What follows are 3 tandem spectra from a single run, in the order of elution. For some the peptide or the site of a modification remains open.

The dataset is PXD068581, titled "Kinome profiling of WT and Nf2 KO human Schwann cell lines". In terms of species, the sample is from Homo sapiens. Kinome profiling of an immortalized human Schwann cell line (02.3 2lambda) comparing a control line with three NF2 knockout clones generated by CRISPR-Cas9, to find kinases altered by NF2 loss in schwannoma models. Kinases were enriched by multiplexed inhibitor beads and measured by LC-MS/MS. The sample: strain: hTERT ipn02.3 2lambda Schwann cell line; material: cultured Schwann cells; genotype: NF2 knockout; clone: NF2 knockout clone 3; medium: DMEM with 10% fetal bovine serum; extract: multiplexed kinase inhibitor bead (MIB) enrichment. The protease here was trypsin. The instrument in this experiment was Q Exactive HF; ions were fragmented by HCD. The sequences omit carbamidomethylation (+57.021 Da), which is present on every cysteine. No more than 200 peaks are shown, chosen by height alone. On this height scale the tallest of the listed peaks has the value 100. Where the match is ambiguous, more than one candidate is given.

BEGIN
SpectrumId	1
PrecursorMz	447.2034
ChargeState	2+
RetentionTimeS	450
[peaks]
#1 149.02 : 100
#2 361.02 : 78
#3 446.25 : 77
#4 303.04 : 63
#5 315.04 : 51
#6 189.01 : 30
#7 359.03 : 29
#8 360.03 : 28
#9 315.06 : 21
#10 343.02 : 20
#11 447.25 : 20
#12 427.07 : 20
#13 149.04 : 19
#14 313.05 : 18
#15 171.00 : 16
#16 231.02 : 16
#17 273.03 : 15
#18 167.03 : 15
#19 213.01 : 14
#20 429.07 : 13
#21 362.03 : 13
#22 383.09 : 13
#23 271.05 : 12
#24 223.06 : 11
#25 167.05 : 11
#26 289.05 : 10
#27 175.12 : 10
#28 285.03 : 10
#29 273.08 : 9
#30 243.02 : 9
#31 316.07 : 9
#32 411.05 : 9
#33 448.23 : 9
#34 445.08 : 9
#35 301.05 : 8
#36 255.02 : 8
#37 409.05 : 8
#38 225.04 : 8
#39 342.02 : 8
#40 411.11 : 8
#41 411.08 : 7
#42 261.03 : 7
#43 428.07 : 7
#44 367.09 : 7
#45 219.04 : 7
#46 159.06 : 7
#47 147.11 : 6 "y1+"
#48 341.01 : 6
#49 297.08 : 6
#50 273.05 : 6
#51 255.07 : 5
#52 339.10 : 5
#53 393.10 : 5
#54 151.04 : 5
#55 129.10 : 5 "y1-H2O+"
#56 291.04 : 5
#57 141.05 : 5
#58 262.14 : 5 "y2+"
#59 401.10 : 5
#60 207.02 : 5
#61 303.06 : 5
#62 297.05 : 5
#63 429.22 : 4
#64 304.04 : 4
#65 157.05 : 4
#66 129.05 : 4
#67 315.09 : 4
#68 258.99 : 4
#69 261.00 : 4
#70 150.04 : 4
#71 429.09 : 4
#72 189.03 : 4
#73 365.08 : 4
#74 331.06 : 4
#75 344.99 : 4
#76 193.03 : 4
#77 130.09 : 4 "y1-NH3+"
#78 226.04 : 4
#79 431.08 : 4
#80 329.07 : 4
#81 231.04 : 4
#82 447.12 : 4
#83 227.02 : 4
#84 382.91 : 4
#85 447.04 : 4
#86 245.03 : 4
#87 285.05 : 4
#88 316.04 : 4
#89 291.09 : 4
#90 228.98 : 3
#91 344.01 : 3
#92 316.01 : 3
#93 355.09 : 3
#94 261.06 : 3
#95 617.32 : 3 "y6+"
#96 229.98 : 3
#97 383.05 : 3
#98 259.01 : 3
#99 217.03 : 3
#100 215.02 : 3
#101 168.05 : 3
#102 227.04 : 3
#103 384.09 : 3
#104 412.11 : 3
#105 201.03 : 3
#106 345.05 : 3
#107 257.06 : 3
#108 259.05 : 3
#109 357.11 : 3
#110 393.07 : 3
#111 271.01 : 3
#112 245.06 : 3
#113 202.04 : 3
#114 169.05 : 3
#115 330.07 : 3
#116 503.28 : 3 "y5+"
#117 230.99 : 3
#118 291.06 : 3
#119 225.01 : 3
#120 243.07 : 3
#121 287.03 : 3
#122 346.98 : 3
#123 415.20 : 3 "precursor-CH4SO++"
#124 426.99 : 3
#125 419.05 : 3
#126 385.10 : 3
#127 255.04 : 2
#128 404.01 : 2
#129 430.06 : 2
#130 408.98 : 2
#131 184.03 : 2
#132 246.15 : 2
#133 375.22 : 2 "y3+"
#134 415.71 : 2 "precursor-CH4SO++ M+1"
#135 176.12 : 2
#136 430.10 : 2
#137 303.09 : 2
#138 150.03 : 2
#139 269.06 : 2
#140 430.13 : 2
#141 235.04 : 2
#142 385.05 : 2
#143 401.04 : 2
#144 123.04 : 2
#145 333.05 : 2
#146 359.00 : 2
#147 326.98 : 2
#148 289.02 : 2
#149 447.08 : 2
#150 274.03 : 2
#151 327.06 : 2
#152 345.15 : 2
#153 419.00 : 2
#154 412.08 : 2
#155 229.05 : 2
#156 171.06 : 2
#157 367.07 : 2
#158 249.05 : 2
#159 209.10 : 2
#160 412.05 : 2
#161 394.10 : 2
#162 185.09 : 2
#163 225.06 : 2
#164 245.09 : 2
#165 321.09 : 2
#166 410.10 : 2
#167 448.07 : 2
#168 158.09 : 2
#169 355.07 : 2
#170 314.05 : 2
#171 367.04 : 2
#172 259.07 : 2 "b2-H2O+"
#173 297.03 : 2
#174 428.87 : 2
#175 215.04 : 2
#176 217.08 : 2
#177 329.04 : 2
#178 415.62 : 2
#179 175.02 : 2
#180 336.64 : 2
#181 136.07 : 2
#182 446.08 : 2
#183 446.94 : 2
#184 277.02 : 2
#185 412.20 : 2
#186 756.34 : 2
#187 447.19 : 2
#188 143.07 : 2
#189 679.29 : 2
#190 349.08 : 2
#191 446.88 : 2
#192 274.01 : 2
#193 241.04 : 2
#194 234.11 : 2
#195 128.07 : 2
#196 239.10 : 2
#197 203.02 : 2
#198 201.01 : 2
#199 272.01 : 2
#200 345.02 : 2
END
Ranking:
#1 M(+15.99)ENGALDK [very weak]

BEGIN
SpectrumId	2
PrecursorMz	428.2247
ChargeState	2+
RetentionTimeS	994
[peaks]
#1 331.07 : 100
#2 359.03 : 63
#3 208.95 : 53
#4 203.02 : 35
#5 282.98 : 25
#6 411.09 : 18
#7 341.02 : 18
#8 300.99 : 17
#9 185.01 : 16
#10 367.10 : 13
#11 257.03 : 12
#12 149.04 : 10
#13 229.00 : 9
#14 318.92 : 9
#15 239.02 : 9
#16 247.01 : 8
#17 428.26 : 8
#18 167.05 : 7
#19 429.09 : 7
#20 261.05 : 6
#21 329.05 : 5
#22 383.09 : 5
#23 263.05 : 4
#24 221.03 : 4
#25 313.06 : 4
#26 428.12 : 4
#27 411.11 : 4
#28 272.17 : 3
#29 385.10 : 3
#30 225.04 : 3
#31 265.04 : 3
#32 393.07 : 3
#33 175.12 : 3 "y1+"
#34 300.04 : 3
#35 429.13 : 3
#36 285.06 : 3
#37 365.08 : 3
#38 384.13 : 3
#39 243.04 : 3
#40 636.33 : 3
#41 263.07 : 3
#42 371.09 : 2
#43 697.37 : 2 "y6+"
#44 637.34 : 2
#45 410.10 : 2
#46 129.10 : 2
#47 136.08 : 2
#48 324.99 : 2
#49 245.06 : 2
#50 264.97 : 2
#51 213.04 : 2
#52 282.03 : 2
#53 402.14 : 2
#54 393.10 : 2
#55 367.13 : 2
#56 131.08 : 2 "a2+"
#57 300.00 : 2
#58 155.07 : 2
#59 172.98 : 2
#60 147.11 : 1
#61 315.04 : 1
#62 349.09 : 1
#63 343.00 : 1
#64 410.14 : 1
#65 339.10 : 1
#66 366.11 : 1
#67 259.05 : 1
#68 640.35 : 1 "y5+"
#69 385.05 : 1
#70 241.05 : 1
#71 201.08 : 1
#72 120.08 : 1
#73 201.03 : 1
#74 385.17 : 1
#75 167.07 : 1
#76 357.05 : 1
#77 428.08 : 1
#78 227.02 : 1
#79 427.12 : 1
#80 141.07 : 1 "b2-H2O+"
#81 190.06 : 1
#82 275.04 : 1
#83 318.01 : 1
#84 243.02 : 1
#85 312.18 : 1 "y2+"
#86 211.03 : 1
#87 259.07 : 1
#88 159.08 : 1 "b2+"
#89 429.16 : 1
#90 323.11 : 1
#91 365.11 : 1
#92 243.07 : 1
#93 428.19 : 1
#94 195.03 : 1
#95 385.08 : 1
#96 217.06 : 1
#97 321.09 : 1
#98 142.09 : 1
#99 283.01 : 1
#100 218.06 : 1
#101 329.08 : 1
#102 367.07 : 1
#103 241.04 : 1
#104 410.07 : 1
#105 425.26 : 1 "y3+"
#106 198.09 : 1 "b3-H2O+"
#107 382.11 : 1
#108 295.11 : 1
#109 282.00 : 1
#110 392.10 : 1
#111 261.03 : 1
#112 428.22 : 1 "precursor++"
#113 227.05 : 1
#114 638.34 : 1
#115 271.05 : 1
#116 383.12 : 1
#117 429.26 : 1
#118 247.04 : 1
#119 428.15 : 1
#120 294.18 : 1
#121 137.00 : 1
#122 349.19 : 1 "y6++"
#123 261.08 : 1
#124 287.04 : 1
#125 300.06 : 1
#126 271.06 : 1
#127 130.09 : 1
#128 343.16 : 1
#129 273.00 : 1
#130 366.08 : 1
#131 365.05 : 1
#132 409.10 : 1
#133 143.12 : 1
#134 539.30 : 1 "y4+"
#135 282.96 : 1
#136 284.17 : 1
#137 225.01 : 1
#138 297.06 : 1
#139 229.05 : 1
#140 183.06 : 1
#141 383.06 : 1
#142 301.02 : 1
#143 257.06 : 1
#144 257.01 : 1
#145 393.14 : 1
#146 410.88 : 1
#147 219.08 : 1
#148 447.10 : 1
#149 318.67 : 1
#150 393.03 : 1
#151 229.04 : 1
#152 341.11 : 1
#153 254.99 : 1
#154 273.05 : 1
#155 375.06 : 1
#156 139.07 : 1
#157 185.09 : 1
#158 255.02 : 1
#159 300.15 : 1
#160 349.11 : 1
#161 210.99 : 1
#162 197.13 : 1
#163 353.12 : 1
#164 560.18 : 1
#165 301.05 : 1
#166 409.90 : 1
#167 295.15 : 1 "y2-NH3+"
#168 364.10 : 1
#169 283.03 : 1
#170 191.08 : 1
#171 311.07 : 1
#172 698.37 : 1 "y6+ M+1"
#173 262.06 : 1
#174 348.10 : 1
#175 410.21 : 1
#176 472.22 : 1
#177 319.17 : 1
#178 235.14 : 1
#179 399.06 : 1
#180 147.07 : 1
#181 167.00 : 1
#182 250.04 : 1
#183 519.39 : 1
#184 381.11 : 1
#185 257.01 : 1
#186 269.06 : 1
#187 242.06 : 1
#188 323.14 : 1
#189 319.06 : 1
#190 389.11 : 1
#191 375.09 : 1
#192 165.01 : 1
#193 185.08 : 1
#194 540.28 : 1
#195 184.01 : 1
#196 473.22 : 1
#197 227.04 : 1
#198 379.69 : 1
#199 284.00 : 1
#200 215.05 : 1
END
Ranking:
#1 GTGTNLHR [very weak]

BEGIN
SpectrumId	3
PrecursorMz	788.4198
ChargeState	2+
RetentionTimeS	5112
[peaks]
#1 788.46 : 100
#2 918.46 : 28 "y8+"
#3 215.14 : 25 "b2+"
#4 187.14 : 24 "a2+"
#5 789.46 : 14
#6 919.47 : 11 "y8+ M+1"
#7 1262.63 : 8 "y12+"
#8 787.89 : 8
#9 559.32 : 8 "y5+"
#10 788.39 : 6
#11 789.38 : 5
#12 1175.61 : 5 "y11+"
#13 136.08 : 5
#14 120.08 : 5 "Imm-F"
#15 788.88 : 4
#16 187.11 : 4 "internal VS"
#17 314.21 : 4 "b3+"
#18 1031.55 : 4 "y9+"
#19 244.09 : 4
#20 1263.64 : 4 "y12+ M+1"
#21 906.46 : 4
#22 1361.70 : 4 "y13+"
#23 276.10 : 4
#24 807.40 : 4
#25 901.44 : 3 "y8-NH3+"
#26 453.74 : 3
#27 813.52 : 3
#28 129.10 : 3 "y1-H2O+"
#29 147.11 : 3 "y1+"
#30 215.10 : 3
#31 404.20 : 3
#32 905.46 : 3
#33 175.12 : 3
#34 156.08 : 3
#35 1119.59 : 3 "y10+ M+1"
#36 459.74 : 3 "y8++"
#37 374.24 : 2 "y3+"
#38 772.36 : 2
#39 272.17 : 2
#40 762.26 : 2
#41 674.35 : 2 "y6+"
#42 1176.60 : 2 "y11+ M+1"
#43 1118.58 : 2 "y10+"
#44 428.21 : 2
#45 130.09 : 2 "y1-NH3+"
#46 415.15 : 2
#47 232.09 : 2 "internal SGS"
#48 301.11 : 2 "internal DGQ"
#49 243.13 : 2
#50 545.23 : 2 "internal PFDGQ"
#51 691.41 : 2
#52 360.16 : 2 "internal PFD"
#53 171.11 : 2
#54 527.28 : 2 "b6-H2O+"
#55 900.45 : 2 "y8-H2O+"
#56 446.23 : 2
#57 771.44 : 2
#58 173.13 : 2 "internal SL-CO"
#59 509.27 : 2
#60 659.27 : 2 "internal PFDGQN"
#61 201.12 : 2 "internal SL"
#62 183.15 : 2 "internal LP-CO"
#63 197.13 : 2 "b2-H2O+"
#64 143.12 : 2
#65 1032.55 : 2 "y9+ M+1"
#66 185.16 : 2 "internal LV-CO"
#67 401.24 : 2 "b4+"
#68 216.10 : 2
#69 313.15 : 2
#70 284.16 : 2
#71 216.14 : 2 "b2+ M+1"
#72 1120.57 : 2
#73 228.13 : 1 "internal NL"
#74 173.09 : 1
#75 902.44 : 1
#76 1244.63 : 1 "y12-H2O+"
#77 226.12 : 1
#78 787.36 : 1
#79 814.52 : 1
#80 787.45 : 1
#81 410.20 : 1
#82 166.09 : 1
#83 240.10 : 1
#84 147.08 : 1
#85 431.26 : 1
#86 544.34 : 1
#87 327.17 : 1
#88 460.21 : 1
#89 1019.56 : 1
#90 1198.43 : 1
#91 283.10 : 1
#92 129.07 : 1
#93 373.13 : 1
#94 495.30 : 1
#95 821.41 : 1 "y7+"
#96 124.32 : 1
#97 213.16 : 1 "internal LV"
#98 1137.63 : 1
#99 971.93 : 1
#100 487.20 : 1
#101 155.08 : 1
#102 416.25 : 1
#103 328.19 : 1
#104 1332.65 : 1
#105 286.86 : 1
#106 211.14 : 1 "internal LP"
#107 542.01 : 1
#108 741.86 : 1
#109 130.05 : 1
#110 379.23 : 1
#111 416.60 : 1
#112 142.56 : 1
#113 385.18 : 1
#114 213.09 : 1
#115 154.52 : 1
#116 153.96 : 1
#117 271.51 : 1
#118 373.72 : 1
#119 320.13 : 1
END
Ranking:
#1 TLVSGSLPFDGQNLK [very strong]
Mods: none
Molecular formula: C70H114N18O23
Precursor error: -3.4 ppm
Bonds covered: 11 of 14